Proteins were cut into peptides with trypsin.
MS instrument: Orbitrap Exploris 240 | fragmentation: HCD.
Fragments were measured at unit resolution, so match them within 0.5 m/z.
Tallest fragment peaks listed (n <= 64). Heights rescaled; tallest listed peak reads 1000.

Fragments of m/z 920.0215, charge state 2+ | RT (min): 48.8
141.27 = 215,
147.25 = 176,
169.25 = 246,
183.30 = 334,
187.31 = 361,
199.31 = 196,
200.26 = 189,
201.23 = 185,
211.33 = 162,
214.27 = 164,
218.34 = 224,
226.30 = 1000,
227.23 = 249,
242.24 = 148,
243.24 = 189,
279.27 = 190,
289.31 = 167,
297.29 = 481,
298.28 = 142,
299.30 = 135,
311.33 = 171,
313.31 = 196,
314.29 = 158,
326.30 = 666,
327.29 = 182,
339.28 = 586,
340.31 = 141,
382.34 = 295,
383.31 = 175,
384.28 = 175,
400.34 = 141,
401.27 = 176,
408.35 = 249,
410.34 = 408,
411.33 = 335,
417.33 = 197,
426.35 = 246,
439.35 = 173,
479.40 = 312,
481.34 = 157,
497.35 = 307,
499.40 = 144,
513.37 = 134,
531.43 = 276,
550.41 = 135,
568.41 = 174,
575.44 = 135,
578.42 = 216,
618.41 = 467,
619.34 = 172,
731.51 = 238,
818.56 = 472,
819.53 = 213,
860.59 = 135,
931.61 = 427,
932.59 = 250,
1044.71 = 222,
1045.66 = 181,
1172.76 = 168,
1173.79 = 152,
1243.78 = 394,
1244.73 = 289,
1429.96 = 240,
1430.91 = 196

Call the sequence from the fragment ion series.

The precursor is at m/z 920.0215, its charge is 2+, and its neutral mass is 1838.028 Da.

y ions read from the C-terminal end; the starting point is water plus a proton (19.018):
y1 147.25: +128.23 = K/Q
y2 218.34: +71.09 = A
y3 289.31: +70.97 = A
y4 417.33: +128.02 = K/Q
y5 531.43: +114.10 = N
y6 618.41: +86.98 = S
y7 731.51: +113.10 = L/I
y8 818.56: +87.05 = S
y9 931.61: +113.05 = L/I
y10 1044.71: +113.10 = L/I
y11 1172.76: +128.05 = K/Q
y12 1243.78: +71.02 = A
y? 1429.96: +186.18 = a gap that may be W, or A + D, or E + G, or S + V (this step gives no order)
Step from the final y ion to the whole peptide (MH+): 409.08 = an unresolved gap

b ladder as read from the N-terminus, with a proton (1.007) as the base:
b2 169.25: +168.24 = a gap that may be A + P (this step gives no order)
b3 297.29: +128.04 = K/Q
b4 410.34: +113.05 = L/I
b5 497.35: +87.01 = S

b 497.35 plus y 1243.78 differs from the neutral mass plus two protons by 98.91 = V

What the steps support is [168.24](K/Q)LSVA(K/Q)LLSLSN(K/Q)AA(K/Q); they leave the rest open. Mass does not tell L from I, so L stands for either.

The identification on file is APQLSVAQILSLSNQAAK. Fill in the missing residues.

Gap 168.24 -> AP (168.090)
Its calculated mass is 1838.026 Da, and the precursor gives 1838.028.

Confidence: 0.99
Peak identities: 297.29 -> b3, 818.56 -> y8, 618.41 -> y6, 931.61 -> y9, 410.34 -> b4, 1243.78 -> y12, 479.40 -> b5-H2O, 497.35 -> b5, 382.34 -> a4, 1244.73 -> y12+i, 531.43 -> y5, 932.59 -> y9+i, 169.25 -> b2, 1429.96 -> y14, 731.51 -> y7, 218.34 -> y2, 1044.71 -> y10, 578.42 -> b6-H2O, 141.27 -> a2, 819.53 -> y8+i, 417.33 -> y4, 1430.91 -> y14+i, 279.27 -> b3-H2O, 1045.66 -> y10+i, 147.25 -> y1, 568.41 -> a6, 619.34 -> y6+i, 1172.76 -> y11, 289.31 -> y3, 1173.79 -> y11+i, 400.34 -> y4-NH3, 513.37 -> y5-H2O